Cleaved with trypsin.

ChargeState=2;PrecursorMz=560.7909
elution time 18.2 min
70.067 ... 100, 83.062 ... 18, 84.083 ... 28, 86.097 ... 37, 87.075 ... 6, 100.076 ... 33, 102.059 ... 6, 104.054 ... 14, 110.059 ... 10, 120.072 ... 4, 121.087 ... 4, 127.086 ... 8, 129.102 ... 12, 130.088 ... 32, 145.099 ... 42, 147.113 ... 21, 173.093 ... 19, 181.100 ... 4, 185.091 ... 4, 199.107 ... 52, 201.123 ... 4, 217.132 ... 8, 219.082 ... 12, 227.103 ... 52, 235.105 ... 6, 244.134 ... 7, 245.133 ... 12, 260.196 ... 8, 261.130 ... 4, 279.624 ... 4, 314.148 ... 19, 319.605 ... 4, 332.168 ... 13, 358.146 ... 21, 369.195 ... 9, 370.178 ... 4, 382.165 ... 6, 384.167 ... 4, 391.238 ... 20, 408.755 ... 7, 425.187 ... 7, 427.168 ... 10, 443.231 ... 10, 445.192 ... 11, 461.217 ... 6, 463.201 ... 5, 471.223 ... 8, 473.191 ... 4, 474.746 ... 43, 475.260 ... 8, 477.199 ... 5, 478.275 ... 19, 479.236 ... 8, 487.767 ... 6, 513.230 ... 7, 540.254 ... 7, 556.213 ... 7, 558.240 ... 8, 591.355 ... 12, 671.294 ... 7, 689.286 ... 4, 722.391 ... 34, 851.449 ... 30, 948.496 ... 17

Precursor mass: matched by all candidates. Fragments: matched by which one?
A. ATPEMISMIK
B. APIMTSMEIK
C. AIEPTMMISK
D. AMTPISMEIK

A, which is ATPEMISMIK. In terms of matched b and y ions, the counts are 10 for A, 2 for B, 2 for C and 2 for D.

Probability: 0.99
Peak assignments:
70.067 immonium P
84.083 immonium K-NH3
86.097 immonium L/I
104.054 immonium M
129.102 y1-H2O
130.088 y1-NH3
145.099 a2
147.113 y1
173.093 b2
181.100 int. TP-H2O
199.107 int. TP
201.123 int. IS
219.082 int. SM
227.103 int. PE
245.133 int. MI
260.196 y2
314.148 int. MIS-H2O
332.168 int. MIS
358.146 int. PEM
391.238 y3
463.201 int. MISM
471.223 int. PEMI
474.746 y8(2+)
478.275 y4
591.355 y5
722.391 y6
851.449 y7
948.496 y8